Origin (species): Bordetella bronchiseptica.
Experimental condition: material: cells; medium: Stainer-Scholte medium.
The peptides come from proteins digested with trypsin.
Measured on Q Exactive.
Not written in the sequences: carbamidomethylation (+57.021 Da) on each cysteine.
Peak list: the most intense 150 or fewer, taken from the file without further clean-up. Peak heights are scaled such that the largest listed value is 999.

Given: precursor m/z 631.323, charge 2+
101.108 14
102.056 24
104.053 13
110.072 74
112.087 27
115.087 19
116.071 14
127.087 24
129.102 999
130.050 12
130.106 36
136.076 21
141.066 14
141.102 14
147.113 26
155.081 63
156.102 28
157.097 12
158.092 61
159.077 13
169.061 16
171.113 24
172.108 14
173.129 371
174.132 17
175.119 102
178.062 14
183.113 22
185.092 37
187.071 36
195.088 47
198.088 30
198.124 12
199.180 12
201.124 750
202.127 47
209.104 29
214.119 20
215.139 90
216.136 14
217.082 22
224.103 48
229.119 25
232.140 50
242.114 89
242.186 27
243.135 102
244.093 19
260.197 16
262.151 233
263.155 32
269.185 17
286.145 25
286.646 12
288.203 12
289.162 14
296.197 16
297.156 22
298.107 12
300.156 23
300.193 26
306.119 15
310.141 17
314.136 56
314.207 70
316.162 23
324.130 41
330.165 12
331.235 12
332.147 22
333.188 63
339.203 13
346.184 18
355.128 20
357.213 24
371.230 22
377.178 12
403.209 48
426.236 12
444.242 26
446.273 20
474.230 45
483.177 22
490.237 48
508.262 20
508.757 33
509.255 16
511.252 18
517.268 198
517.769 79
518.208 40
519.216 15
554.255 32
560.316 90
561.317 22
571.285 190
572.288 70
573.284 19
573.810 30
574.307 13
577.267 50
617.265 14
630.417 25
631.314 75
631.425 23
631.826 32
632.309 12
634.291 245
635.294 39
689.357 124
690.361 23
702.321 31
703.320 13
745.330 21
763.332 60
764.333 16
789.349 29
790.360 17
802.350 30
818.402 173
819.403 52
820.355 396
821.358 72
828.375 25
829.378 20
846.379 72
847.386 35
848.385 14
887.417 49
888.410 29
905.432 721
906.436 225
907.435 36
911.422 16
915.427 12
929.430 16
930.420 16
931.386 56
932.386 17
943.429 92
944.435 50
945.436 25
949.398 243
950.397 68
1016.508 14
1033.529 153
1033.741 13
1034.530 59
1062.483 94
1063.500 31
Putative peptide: DIKSEENLTGR
Posterior probability: 99%
Calculated mass: 1260.6310 Da; Protein match: Transcription termination factor Rho (rho, A0ABR4RBF0); Protein positions: 150-160; Organism: Bordetella bronchiseptica
Peak assignments: 101.108 -> Imm-K, 102.056 -> Imm-E, 112.087 -> Imm-R-NH3, 158.092 -> y(1)-NH3+, 175.119 -> y(1)+, 201.124 -> a(2)+, 202.127 -> a(2)+ 13C, 229.119 -> b(2)+, 232.140 -> y(2)+, 316.162 -> y(3)-NH3+, 333.188 -> y(3)+, 339.203 -> b(3)-H2O+, 357.213 -> b(3)+, 426.236 -> b(4)-H2O+, 444.242 -> b(4)+, 446.273 -> y(4)+, 508.262 -> y(9)-H2O++, 508.757 -> y(9)-NH3++, 509.255 -> y(9)-NH3++ 13C, 517.268 -> y(9)++, 517.769 -> y(9)++ 13C, 560.316 -> y(5)+, 561.317 -> y(5)+ 13C, 573.284 -> b(5)+, 573.810 -> y(10)++, 574.307 -> y(10)++ 13C, 689.357 -> y(6)+, 690.361 -> y(6)+ 13C, 818.402 -> y(7)+, 819.403 -> y(7)+ 13C, 887.417 -> y(8)-H2O+, 905.432 -> y(8)+, 906.436 -> y(8)+ 13C, 907.435 -> y(8)+ 13C2, 1016.508 -> y(9)-NH3+, 1033.529 -> y(9)+, 1034.530 -> y(9)+ 13C